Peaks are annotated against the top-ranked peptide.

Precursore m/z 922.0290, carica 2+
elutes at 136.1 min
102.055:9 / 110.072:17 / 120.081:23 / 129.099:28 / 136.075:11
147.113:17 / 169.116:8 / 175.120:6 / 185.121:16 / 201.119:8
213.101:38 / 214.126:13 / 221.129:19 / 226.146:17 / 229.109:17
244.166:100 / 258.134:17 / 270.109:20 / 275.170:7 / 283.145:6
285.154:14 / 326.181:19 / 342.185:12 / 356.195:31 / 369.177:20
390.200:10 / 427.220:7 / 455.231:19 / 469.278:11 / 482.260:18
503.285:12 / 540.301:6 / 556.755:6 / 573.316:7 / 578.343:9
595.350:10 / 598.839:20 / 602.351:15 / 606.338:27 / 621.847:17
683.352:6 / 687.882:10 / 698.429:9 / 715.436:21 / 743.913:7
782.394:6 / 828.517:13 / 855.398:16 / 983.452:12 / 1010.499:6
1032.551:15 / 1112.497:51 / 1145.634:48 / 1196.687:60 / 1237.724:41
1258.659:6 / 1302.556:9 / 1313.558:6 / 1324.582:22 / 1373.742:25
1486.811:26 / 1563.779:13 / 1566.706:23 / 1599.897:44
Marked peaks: imm. E at 102.055, imm. H at 110.072, y1+ at 147.113, y2+ at 244.166, b3+ at 285.154, internal-IPM at 342.185, b4+ at 356.195, internal-PSLE at 427.220, b5+ at 469.278, internal-PSLEI at 540.301, b11++ at 573.316, a6+ at 578.343, b6+ at 606.338, b12++ at 621.847, y6+ at 698.429, b14++ at 743.913, b10+ at 1032.551, b11+ at 1145.634, y11+ at 1237.724, b14+ at 1486.811, b15+ at 1599.897
Putative IDs:
1. NVAAIHPSLEIPMLIPK - confident
Molecular formula: C85H143N21O22S
Explained intensity: 40%
Species: Gallus gallus
Neutral mass: 1842.043 Da
Order not fixed by the main ion series: N1-A3, P7-E10, M13-L14

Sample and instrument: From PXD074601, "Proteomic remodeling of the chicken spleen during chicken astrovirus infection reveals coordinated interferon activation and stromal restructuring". The biological material was derived from Gallus gallus. Experimental condition: strain: specific-pathogen-free White Leghorn; material: spleen; time: 4 days post-infection. The protein sample was treated with trypsin for digestion. Recorded on Q Exactive.